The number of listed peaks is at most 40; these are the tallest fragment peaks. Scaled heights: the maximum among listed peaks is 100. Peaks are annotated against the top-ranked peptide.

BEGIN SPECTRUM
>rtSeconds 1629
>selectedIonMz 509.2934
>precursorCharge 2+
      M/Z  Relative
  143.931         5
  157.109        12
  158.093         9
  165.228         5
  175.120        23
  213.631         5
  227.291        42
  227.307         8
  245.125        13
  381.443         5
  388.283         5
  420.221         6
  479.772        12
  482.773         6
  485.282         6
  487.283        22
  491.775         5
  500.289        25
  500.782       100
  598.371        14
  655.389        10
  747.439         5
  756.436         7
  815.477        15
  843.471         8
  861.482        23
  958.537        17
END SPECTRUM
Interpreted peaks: y1-H2O 157.109; y1-NH3 158.093; y1 175.120; y2-NH3 245.125; y4 420.221; b5 485.282; parent-H2O^2 500.289; parent-NH3^2 500.782; b6 598.371; b7 655.389; y7 747.439; b8 756.436; a9 815.477; b9 843.471; y9 861.482
Call: RGGTILGTSR
Probability correct: 0.50
Runners-up: RGGTIIGTSR (0.50)

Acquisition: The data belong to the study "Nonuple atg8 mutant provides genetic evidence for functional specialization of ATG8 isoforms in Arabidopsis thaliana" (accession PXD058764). The biological material was derived from Arabidopsis thaliana. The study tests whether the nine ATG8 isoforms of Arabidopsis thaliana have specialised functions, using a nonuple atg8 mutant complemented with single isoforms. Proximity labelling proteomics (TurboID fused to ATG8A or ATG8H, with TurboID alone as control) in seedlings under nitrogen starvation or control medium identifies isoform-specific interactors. Conditions of this sample: strain: Col-0; material: seedlings, 7-day-old; extract: streptavidin pull-down of biotinylated proteins, on-bead trypsin digest. The proteins underwent trypsin digestion. Spectra were acquired by HCD fragmentation; the instrument was Orbitrap Exploris 480.